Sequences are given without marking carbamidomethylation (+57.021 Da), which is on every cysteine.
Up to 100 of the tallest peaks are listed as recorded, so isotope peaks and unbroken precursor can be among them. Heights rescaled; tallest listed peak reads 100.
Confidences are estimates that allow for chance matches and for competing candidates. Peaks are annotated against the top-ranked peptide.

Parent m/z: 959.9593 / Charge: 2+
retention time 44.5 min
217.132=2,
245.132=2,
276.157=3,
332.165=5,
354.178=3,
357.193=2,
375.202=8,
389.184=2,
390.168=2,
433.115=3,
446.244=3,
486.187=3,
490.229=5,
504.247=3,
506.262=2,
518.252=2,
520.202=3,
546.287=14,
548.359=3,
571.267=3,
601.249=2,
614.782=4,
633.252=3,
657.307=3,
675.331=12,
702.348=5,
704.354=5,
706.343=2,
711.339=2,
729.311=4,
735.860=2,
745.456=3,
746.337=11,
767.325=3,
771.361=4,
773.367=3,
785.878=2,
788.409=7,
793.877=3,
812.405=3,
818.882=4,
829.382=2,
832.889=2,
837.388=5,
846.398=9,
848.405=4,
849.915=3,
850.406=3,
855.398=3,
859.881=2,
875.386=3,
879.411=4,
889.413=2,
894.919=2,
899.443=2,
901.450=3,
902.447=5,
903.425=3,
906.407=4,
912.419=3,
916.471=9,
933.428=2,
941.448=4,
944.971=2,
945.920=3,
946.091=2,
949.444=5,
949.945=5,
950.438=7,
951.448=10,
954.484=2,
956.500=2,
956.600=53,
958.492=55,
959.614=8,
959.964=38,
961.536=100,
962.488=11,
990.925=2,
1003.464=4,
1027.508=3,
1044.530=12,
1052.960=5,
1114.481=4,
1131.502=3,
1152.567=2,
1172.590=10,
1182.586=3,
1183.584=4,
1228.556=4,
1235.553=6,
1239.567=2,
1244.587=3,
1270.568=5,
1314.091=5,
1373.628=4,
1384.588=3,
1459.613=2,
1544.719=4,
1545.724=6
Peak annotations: 276.157: y2 | 357.193: b3-H2O | 375.202: b3 | 504.247: b4 | 520.202: int. FEDQ | 546.287: y5 | 675.331: y6 | 729.311: b6-H2O | 788.409: y7 | 837.388: y14-H2O^2 | 846.398: y14^2 | 875.386: b7 | 899.443: y8-NH3 | 916.471: y8 | 951.448: parent-NH3^2 | 959.964: parent^2 | 1003.464: b8 | 1027.508: y9-NH3 | 1044.530: y9 | 1114.481: b9-NH3 | 1131.502: b9 | 1172.590: y10 | 1244.587: b10 | 1373.628: b11 | 1544.719: b13 | 1545.724: b13+i
Candidate sequences:
1) NLFEDQQQQLEGNVEK [0.99]
PTMs: none
Chemical formula: C81H127N23O31
Matched intensity: 29%

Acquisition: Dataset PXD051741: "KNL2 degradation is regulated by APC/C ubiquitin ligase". Material from Arabidopsis thaliana was analysed. The sample: extract: IgG bead affinity purification, in-gel tryptic digest. enzyme=trypsin. For these measurements the instrument was maXis.